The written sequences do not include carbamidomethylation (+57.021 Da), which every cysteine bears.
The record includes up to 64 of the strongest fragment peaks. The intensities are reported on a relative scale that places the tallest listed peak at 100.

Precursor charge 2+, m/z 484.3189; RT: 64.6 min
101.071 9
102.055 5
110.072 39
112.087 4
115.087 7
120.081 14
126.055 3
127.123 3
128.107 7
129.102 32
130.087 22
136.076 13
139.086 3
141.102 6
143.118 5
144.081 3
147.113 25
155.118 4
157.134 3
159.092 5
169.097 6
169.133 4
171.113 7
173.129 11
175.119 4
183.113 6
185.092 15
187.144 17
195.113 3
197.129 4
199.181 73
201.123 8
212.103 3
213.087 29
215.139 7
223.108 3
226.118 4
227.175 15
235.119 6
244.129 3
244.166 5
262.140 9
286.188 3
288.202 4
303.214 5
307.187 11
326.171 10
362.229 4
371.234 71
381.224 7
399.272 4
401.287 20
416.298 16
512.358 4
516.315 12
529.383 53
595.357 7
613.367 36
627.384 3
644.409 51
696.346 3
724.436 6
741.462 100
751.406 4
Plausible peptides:
  ILPDILRK, 99%
PTMs: none
Theoretical neutral mass: 966.6226 Da
Explained intensity: 62%
Cleavages seen: 6 of 7
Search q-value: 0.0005
Protein match: Cystathionine beta-synthase (Cbs, Q91WT9)
Organism: Mus musculus
Precursor neutral mass: 966.623 Da
Residues whose order the peaks leave open: none
What each peak is:
147.113 y1
303.214 y2
416.298 y3
529.383 y4
644.409 y5
741.462 y6
371.234 y6 2+
227.175 b2
129.102 y1-H2O
130.087 y1-NH3
286.188 y2-NH3
399.272 y3-NH3
512.358 y4-NH3
627.384 y5-NH3
724.436 y6-NH3
362.229 y6-H2O 2+
199.181 a2
185.092 internal-PD-CO
213.087 internal-PD
326.171 internal-LPD
595.357 internal-PDILR
112.087 imm(R-NH3)

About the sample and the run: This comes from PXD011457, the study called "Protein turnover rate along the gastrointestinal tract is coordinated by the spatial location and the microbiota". In terms of species, the sample is from Mus musculus. Recorded for this sample: fraction: SAX fraction pH 11. Proteolysis was carried out with trypsin. These are HCD spectra.